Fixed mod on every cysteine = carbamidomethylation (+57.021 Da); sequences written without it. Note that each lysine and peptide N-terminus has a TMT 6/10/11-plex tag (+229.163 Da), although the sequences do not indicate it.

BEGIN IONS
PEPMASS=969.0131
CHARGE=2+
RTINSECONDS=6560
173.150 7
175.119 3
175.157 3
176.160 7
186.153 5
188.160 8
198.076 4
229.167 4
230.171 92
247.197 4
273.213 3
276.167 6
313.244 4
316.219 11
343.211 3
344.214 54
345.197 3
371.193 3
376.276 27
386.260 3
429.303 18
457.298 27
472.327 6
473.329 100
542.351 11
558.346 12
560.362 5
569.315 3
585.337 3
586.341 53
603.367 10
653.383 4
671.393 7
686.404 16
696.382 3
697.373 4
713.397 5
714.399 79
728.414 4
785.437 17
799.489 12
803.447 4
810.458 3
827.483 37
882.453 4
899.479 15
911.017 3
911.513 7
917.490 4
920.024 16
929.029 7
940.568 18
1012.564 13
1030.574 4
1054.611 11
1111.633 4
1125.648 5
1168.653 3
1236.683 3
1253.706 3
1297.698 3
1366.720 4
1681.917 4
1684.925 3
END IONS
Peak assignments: y1 +K 376.276, y2 +P 473.329, b1 +N 344.214, b2 +L 457.298, b3 +E 586.341, b4 +Q 714.399, b5 +I 827.483, b6 +L 940.568, b7 +N 1054.611, b8 +G 1111.633, b9 +G 1168.653, b10 +E 1297.698, y3-H3PO4 542.351, y4-H3PO4 671.393, y5-H3PO4 728.414, y6-H3PO4 785.437, y7-H3PO4 899.479, y8-H3PO4 1012.564, y9-H3PO4 1125.648, y10-H3PO4 1253.706, b3-NH3 569.315, b4-H2O 696.382, b4-NH3 697.373, b5-NH3 810.458, b11-H3PO4 1366.720, a1 316.219, a2 429.303, a3 558.346, a4 686.404, a5 799.489, precursor-H3PO4(2+) 920.024, int(LEQ) 371.193, intact tag 230.171
Suggested sequence: NLEQILNGGES(+79.97)PK (confidence 99%)
Modifications: phosphorylation on S11; Theoretical neutral mass: 1936.0073 Da; Intensity explained: 83%; Bonds covered: 12 of 12; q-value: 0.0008; Observed mass: 1936.012 Da

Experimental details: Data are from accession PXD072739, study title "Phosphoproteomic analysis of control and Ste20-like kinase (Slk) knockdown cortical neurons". organism=Mus musculus. Neurons lysed in SDS buffer with phosphatase inhibitors, lyophilized, trypsin digested, TMT10plex labelled, pooled, phosphopeptide enriched, fractionated by hydrophilic ion chromatography, analysed by nano LC-MS/MS on a Q Exactive. Proteins were cut into peptides with trypsin. Fragment spectra were generated by HCD and measured on Q Exactive.